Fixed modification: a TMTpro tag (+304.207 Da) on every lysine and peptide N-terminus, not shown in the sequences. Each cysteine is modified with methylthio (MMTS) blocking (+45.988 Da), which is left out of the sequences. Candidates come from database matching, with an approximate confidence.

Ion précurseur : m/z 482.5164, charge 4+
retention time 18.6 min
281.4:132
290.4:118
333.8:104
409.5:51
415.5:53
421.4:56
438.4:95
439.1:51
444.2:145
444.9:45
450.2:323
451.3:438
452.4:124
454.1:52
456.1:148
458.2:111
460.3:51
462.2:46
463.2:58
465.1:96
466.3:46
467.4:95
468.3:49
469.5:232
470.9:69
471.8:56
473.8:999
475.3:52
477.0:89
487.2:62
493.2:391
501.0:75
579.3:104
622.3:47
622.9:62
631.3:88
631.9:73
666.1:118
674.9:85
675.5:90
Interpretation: HHGGHAVSSSSQK (probable)
Modified residues: only the fixed ones | Molecular formula: C69[13C]14H133N23[15N]4O25 | Theoretical neutral mass: 1926.0317 Da | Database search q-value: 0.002 | Taxon: Homo sapiens | Measured neutral mass: 1926.036 Da | Residues the ladder does not order: H1-V7, S11-Q12
Peak assignments:
281.4:132 (?)
290.4:118 (b2^2 or y2^2)
333.8:104 (y3^2)
409.5:51 (?)
415.5:53 (?)
421.4:56 (?)
438.4:95 (?)
439.1:51 (?)
444.2:145 (?)
444.9:45 (?)
450.2:323 (y11^3 or b11^3)
451.3:438 (y1)
452.4:124 (y1+i)
454.1:52 (?)
456.1:148 (?)
458.2:111 (?)
460.3:51 (?)
462.2:46 (?)
463.2:58 (?)
465.1:96 (?)
466.3:46 (?)
467.4:95 (?)
468.3:49 (?)
469.5:232 (?)
470.9:69 (?)
471.8:56 (?)
473.8:999 (?)
475.3:52 (?)
477.0:89 (?)
487.2:62 (?)
493.2:391 (b12^3)
501.0:75 (b7^2)
579.3:104 (y2 or b2)
622.3:47 (?)
622.9:62 (?)
631.3:88 (b10^2)
631.9:73 (?)
666.1:118 (?)
674.9:85 (y11^2 or b11^2)
675.5:90 (?)

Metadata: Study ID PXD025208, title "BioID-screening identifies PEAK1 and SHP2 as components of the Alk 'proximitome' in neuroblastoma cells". This one is from Homo sapiens. Sample conditions: strain: neuroblastoma cell line expressing inducible ALK-BirA*; material: cells; extract: streptavidin pull-down of biotinylated proteins. Enzyme used for proteolysis: trypsin. Precursors were fragmented using CID; instrument: Orbitrap Fusion Lumos. Low-resolution MS/MS; allow 0.5 m/z on fragment masses.